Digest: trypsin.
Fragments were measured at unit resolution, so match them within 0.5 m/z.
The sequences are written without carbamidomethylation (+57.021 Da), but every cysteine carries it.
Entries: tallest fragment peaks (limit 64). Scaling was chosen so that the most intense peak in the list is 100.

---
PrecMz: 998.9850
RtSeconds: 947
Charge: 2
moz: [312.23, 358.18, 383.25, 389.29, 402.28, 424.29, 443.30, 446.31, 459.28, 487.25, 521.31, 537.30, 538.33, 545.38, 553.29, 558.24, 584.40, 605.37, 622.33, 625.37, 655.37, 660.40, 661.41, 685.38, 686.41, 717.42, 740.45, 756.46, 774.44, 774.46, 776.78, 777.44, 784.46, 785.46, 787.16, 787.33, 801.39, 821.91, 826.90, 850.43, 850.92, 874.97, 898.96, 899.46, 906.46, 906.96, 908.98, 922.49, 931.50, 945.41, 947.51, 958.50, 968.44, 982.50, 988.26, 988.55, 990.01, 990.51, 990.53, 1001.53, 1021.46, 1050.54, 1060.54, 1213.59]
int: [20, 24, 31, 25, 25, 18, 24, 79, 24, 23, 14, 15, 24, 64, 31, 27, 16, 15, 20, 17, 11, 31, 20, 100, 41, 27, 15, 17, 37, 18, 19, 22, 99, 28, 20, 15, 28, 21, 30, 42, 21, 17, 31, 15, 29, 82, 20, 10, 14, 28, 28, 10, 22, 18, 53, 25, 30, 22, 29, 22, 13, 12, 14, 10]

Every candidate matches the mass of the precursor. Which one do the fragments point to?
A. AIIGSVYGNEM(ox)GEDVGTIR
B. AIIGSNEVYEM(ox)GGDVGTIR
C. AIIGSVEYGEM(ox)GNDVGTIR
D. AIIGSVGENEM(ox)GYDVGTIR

AIIGSNEVYEM(ox)GGDVGTIR (B). Ion types: b and y; matched: 8 for A, 14 for B, 8 for C and 7 for D.

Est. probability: 99%
Explained peaks:
685.38: b7
784.46: b8
906.96: y17²⁺
446.31: y4
545.38: y5
850.43: y16²⁺
686.41: b7 isotope
774.44: y8
660.40: y6
990.01: p-H2O²⁺
785.46: b8 isotope
947.51: b9
717.42: y7
389.29: y3
538.33: b6-H2O
821.91: y15²⁺
424.29: b5-H2O
756.46: a8 or y8-H2O
1050.54: y10
1213.59: y11